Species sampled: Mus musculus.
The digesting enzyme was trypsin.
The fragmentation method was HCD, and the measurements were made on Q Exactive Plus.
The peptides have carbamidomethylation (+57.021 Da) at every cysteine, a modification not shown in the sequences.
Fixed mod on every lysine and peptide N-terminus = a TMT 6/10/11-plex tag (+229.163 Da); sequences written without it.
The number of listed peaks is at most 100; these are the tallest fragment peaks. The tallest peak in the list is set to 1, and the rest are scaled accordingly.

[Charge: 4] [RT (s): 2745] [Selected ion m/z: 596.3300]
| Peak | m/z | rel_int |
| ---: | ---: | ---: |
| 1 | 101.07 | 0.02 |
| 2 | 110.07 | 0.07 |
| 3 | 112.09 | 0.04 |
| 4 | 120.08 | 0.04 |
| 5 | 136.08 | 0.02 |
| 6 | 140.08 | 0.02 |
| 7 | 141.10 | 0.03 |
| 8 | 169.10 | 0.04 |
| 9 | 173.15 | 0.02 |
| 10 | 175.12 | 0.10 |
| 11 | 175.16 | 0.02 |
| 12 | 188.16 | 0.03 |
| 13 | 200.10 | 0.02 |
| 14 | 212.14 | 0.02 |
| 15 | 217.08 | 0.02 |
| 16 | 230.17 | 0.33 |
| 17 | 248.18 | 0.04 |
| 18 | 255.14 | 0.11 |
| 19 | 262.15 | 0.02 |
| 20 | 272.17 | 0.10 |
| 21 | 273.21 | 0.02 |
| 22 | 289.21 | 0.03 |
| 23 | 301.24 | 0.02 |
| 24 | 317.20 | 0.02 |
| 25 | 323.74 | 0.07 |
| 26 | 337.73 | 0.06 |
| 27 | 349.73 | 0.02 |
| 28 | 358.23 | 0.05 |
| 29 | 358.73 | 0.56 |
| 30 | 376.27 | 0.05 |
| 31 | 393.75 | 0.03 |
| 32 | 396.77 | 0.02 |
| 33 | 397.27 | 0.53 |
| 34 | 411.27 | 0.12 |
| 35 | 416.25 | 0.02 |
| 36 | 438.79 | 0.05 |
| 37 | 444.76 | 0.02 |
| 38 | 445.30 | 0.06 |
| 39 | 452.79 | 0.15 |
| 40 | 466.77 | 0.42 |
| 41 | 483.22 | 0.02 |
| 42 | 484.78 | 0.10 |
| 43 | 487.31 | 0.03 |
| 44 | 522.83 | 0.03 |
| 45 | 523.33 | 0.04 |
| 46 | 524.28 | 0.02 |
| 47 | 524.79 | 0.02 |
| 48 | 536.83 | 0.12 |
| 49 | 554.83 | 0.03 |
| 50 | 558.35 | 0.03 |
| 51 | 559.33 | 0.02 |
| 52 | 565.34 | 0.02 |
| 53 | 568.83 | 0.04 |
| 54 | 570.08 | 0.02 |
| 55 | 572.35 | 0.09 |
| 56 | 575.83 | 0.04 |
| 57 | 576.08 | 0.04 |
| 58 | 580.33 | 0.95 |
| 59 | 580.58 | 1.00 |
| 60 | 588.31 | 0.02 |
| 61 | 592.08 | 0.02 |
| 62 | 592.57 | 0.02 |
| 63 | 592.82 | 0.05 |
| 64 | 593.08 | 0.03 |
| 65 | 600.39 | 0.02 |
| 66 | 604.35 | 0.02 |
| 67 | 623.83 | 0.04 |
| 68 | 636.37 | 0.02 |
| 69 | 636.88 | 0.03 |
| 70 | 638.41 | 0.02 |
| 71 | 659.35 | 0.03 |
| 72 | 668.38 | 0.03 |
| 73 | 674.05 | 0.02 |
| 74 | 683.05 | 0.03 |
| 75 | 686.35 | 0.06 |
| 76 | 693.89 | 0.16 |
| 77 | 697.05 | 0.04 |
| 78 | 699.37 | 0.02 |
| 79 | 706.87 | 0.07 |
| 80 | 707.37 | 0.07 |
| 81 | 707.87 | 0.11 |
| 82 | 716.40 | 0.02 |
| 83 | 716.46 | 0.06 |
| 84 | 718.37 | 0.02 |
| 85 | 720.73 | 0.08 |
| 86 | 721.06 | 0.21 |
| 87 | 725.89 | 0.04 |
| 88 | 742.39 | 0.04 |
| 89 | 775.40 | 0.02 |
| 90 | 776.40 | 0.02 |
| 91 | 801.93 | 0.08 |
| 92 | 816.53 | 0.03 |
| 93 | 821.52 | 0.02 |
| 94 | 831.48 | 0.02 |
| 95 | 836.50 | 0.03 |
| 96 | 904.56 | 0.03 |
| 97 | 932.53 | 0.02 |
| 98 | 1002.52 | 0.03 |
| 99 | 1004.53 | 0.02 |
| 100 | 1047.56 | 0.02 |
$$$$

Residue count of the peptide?
15 residues.

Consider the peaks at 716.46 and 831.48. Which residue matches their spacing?
The gap is 115.02, which matches aspartate (D), residue mass 115.03.

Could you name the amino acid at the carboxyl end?
Arginine, symbol R.

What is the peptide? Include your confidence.
SKFM(ox)PAAQDTDSKPR (almost certain, 99%)

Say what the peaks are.
mz,ion
101.07,imm. Q
112.09,imm. R-NH3
120.08,imm. F
175.12,y1
230.17,tag ion
255.14,y2-NH3
272.17,y2
289.21,a1
317.20,b1
337.73,b2++
349.73,y4-H2O++
358.73,y4++
411.27,b3++
416.25,y5++
466.77,y6++
483.22,int PAAQD
484.78,b4++
524.28,y7++
524.79,y7++ isotope
568.83,b6++
580.33,precursor-CH4SO++++
580.58,precursor-CH4SO++++ isotope
588.31,y8++
592.08,precursor-NH3++++
604.35,b7++
623.83,y9++
659.35,y10++
668.38,b8++
699.37,y11-NH3++
707.87,y11++
716.46,y4
725.89,b9++
821.52,b3
831.48,y5
904.56,b4-CH4SO
932.53,y6
1047.56,y7

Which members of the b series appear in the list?
b1, b2, b3, b4, b6, b7, b8 and b9.

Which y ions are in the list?
y1, y2, y4, y5, y6, y7, y8, y9, y10 and y11.